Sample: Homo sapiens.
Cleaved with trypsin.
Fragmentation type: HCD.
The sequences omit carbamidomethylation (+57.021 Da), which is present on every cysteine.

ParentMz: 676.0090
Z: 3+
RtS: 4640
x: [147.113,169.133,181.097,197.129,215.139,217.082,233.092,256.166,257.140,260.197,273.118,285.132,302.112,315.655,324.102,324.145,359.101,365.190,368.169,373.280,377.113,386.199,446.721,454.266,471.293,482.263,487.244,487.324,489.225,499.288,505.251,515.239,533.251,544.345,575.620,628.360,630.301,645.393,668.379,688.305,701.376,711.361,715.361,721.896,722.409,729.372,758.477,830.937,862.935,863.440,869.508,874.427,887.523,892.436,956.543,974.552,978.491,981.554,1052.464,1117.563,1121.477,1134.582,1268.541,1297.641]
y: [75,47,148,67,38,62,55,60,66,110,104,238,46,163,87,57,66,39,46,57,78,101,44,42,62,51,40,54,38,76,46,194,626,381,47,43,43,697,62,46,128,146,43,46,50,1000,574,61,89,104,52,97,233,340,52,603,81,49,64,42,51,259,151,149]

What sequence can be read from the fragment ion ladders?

The neutral mass calculated from the precursor m/z 676.0090 and charge 3+ is 2025.005 Da.

For the y series, read from the C-terminus and start from water plus a proton (19.018):
y1 147.113: +128.095 = K
y2 260.197: +113.084 = L/I
y3 373.280: +113.083 = L/I
y4 487.324: +114.044 = N
y5 544.345: +57.021 = G
y6 645.393: +101.048 = T
y7 758.477: +113.084 = L/I
y8 887.523: +129.046 = E
y9 974.552: +87.029 = S
y10 1134.582: +160.030 = C(+57.02)
y11 1297.641: +163.059 = Y
Subtract the last y ion from the whole peptide (MH+): 728.37 = a stretch of undetermined residues

b ladder from the N-terminus, baseline proton = 1.007:
b2 285.132: +284.125 = a gap that fits F + H (order open)
b4 533.251: +248.119 = a gap that fits F + T (order open)
b5 630.301: +97.050 = P
b6 729.372: +99.071 = V
b7 892.436: +163.064 = Y
b8 1052.464: +160.028 = C(+57.02)
b10 1268.541: +216.077 = a gap that fits D + T, or E + S (order open)

These singly charged ions give only part of the sequence: [gap 284.125][gap 248.119]PVYCSELTGNLLK. Leu and Ile weigh the same, so both are written L.

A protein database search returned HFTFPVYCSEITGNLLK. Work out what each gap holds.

HF weighs 284.127, for the gap of 284.125.
TF weighs 248.116, for the gap of 248.119.
Its calculated mass is 2025.003 Da, and the precursor gives 2025.005.

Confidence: 99%
Labelled peaks:
y1	147.113
internal-PV-CO	169.133
internal-PV	197.129
internal-IT	215.139
internal-SE	217.082
a2	257.140
y2	260.197
internal-TGN	273.118
b2	285.132
b5++	315.655
internal-YC	324.102
internal-CSE-H2O	359.101
b6++	365.190
b3-H2O	368.169
y3	373.280
internal-CSE	377.113
b7++	446.721
y4	487.324
b4-H2O	515.239
b4	533.251
y5	544.345
b5	630.301
y6	645.393
a6	701.376
b6-H2O	711.361
b6	729.372
y7	758.477
y15-NH3++	862.935
y15-NH3++ 13C	863.440
y8-H2O	869.508
b7-H2O	874.427
y8	887.523
b7	892.436
y9-H2O	956.543
y9	974.552
b8	1052.464
y10-NH3	1117.563
y10	1134.582
b10	1268.541
y11	1297.641